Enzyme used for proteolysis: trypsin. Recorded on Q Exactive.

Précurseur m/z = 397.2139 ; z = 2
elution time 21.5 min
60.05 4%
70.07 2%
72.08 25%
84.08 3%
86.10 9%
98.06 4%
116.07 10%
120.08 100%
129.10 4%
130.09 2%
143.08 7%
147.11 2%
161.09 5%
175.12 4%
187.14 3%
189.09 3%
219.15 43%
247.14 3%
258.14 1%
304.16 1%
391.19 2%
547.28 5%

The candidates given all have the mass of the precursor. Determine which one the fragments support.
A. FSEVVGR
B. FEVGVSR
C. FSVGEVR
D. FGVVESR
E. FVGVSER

Pick E, FVGVSER. b and y ions that find a matching peak: 1 for A, 1 for B, 2 for C, 3 for D and 5 for E.

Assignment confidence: probable, 90%
Assignments: F immonium 120.08 | a(2) 219.15 | V immonium 72.08 | y(5) 547.28 | y(1) 175.12 | S immonium 60.05 | b(2) 247.14 | y(3) 391.19 | b(3) 304.16